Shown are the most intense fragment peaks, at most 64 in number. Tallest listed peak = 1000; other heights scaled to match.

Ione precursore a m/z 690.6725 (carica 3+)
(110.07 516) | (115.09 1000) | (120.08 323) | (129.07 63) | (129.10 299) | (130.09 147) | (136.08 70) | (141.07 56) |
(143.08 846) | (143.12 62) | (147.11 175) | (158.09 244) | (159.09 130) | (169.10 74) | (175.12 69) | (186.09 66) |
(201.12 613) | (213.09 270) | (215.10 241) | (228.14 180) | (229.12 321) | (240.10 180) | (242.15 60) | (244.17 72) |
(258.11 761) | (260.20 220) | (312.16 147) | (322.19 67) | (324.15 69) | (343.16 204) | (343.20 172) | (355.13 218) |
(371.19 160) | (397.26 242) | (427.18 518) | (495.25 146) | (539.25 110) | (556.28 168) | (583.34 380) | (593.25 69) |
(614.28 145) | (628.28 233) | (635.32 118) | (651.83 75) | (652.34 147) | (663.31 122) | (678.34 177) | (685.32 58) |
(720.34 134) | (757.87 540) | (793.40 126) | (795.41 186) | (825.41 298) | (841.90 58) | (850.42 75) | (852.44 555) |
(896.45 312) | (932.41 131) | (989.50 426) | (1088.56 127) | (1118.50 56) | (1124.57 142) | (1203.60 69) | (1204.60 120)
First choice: (+43.01)-VDINAPDVDVHGPDWHLK
Reliability: fairly confident
Chemical formula: C92H136N26O29
Mass error: -0.5 ppm
Explained intensity: 78%
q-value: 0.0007
Source protein: Neuroblast differentiation-associated protein AHNAK (AHNAK, Q09666)
Organism: Homo sapiens
Order not shown by the fragments: P6-D7, P13-D14
Annotation:
(110.07 516) = immonium H | (115.09 1000) = a(1) | (120.08 323) = none | (129.07 63) = none | (129.10 299) = y(1)-H2O | (130.09 147) = y(1)-NH3 | (136.08 70) = none | (141.07 56) = none |
(143.08 846) = b(1) | (143.12 62) = none | (147.11 175) = y(1) | (158.09 244) = NA-CO internal | (159.09 130) = immonium W | (169.10 74) = AP internal | (175.12 69) = none | (186.09 66) = NA internal |
(201.12 613) = DI-CO internal | (213.09 270) = PD internal | (215.10 241) = DV internal | (228.14 180) = IN internal | (229.12 321) = DI internal | (240.10 180) = b(2)-H2O | (242.15 60) = none | (244.17 72) = none |
(258.11 761) = b(2) | (260.20 220) = y(2) | (312.16 147) = PDV internal | (322.19 67) = none | (324.15 69) = WH internal | (343.16 204) = DIN internal | (343.20 172) = a(3) | (355.13 218) = none |
(371.19 160) = b(3) | (397.26 242) = y(3) | (427.18 518) = PDVD internal | (495.25 146) = y(8)^2+ | (539.25 110) = b(5)-NH3 | (556.28 168) = b(5) | (583.34 380) = y(4) | (593.25 69) = none |
(614.28 145) = none | (628.28 233) = none | (635.32 118) = b(6)-H2O | (651.83 75) = y(11)^2+ | (652.34 147) = none | (663.31 122) = PDVDVH internal | (678.34 177) = none | (685.32 58) = none |
(720.34 134) = none | (757.87 540) = y(13)^2+ | (793.40 126) = y(14)^2+ | (795.41 186) = y(6) | (825.41 298) = none | (841.90 58) = y(15)-NH3^2+ | (850.42 75) = y(15)^2+ | (852.44 555) = y(7) |
(896.45 312) = none | (932.41 131) = none | (989.50 426) = y(8) | (1088.56 127) = y(9) | (1118.50 56) = none | (1124.57 142) = none | (1203.60 69) = y(10) | (1204.60 120) = none

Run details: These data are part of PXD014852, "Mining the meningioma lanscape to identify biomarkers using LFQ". The sample material stems from Homo sapiens. Digestion of the proteins employed trypsin. Setup: Q Exactive, HCD.